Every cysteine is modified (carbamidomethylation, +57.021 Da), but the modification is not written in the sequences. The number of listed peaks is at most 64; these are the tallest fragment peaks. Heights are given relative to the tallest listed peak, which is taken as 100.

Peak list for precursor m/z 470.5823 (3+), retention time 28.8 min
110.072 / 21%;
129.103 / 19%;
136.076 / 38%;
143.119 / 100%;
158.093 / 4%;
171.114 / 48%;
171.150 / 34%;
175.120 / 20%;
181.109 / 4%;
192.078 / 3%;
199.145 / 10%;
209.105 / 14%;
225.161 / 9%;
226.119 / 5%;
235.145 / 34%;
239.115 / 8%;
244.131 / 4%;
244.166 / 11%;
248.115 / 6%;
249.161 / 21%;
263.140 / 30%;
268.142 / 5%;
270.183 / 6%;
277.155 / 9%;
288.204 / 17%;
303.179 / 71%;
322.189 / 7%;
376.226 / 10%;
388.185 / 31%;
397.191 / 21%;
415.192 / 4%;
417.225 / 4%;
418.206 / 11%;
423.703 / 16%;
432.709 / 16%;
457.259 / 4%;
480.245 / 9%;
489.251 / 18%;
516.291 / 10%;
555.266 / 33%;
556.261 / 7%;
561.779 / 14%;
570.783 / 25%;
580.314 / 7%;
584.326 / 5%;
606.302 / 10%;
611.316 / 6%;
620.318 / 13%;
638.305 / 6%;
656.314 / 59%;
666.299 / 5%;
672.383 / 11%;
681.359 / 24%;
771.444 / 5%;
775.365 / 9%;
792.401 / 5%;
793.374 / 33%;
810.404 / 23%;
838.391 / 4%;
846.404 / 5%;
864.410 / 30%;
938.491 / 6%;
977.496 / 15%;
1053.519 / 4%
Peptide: AVVYLAHTHDGAR
Confidence: very strong, 99%
Mods: none
Molecular formula: C62H96N20O18
Calculated mass: 1408.7211 Da
Share of listed intensity explained: 80%
Protein match: Pumilio homolog 3 (PUM3, Q15397)
Residues: 354-366
Neutral mass: 1408.725 Da
Residues the ladder does not order: A1-V2, G11-A12
Marked peaks: {"y1 +R": 175.120, "y3 +GA": 303.179, "y4 +D": 418.206, "y5 +H": 555.266, "y6 +T": 656.314, "y7 +H": 793.374, "y7²⁺": 397.191, "y8 +A": 864.410, "y8²⁺": 432.709, "y9 +L": 977.496, "y9²⁺": 489.251, "y10²⁺ +Y": 570.783, "y11²⁺ +V": 620.318, "b2 +AV": 171.114, "b3 +V": 270.183, "y1-NH3": 158.093, "y6-H2O": 638.305, "y7-H2O": 775.365, "y7-H2O²⁺": 388.185, "y8-H2O": 846.404, "y8-H2O²⁺": 423.703, "y9-H2O²⁺": 480.245, "y10-H2O²⁺": 561.779, "y11-H2O²⁺": 611.316, "a2": 143.119, "internal VV-CO": 171.150, "internal AH-CO": 181.109, "internal VV": 199.145, "internal AH": 209.105, "internal VY-CO": 235.145, "internal HT": 239.115, "internal YL-CO": 249.161, "internal VY": 263.140, "internal YL": 277.155, "internal LAH": 322.189, "internal VYL": 376.226, "imm H": 110.072, "imm Y": 136.076}

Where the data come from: Source species: Homo sapiens. Fragmented by HCD.